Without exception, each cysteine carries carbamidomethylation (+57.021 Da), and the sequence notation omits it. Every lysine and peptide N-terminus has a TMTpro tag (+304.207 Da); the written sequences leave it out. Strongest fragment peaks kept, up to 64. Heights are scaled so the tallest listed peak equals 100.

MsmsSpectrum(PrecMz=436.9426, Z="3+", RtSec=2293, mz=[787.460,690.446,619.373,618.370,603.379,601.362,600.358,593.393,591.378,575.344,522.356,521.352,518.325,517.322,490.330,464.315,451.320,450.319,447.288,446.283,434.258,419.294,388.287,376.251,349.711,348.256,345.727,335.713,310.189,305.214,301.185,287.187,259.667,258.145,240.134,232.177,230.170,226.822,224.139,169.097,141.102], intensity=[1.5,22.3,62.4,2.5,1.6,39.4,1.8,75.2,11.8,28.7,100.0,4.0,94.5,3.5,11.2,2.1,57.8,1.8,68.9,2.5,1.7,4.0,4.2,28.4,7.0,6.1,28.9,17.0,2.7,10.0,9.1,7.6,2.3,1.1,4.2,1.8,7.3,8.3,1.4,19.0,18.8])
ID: AAATPAAK (99%)
Precursor mass error: +0.1 ppm | Explained intensity: 85% | Backbone bonds with an ion: 7 of 7 | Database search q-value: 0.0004 | Protein: Translation initiation factor IF-2 (infB, Q6MMS6) | Position in protein: 745-752 | Protein's organism: Bdellovibrio bacteriovorus | Order not fixed by the main ion series: none
Annotated peaks:
522.356: y(2)
518.325: b(3)
593.393: y(3)
447.288: b(2)
619.373: b(4)
451.320: y(1)
601.362: b(4)-H2O
345.727: y(4)++
376.251: b(1)
690.446: y(4)
169.097: int(PA)
141.102: int(PA-CO)
591.378: a(4)
490.330: a(3)
305.214: intact tag
348.256: a(1)
240.134: int(PAA)
419.294: a(2)
787.460: b(6)

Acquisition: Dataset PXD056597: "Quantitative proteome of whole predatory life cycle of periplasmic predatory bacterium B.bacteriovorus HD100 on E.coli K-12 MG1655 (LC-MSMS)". Species sampled: Bdellovibrio bacteriovorus HD100. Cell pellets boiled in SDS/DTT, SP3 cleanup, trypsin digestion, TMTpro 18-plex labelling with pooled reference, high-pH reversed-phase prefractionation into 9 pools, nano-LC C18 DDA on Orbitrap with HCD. Recorded for this sample: strain: HD100 and K-12 MG1655; material: cell pellet; genotype: wild type; medium: Ca/HEPES buffer. The proteins underwent trypsin digestion. The instrument in this experiment was Orbitrap Fusion Lumos.